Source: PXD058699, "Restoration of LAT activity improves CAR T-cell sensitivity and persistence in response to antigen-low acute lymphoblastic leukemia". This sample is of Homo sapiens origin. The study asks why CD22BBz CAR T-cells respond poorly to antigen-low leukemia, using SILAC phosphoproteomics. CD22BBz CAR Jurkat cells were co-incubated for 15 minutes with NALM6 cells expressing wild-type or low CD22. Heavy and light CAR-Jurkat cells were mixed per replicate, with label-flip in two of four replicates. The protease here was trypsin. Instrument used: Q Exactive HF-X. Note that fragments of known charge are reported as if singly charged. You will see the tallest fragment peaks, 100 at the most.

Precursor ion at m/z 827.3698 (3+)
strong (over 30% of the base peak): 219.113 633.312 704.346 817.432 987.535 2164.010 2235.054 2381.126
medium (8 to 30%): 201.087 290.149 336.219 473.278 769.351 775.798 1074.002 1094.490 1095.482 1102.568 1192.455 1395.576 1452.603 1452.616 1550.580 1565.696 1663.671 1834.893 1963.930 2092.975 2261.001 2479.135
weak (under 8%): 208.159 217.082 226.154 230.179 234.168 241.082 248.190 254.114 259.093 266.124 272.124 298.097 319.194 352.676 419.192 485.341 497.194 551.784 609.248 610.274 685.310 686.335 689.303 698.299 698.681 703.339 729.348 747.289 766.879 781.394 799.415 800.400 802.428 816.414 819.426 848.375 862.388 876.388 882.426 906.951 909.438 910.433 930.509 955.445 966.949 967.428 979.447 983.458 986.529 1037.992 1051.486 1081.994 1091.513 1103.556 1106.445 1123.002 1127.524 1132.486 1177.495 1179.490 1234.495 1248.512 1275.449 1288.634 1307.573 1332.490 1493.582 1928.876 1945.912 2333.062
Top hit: FAAEEAR(+6)ES(ph)DWDGIIAC(cam)HQGK(+4) (99%)
Formula: C96[13C]6H149[2H]4N30O38PS; Calculated mass: 2479.0873 Da; Error: +0.1 ppm; Source protein: WD repeat-containing protein 36 (WDR36, Q8NI36); Location: 391-411; Neutral mass: 2479.088 Da; Stretches of unproven order: A6-R7, S9-D10, G20-K21
Labelled peaks:
mz,ion
201.087,internal AE
208.159,y2
219.113,b2
241.082,internal EE-H2O
254.114,internal AAE-H2O
259.093,internal EE
266.124,internal HQ
272.124,internal AAE
290.149,b3
298.097,internal C(cam)H
319.194,y3-NH3
336.219,y3
352.676,y6++
419.192,b4
473.278,y4
497.194,internal AC(cam)HQ
551.784,y10++
633.312,y5
698.299,b12-H3PO4++
704.346,y6
747.289,b12++
775.798,b13++
781.394,b7
800.400,y7-NH3
817.432,y7
882.426,y15-H3PO4++
910.433,b8
930.509,y8
955.445,b17-H3PO4++
966.949,y16++
979.447,b9-H3PO4
987.535,y9
1094.490,b10-H3PO4
1102.568,y10
1123.002,y19-NH3++
1192.455,b10
1288.634,y11
1395.576,b12-H3PO4
1452.616,b13-H3PO4
1493.582,b12
1550.580,b13
1565.696,b14-H3PO4
1663.671,b14
1834.893,y16-H3PO4
1963.930,y17-H3PO4
2092.975,y18-H3PO4
2164.010,y19-H3PO4
2235.054,y20-H3PO4
2333.062,y20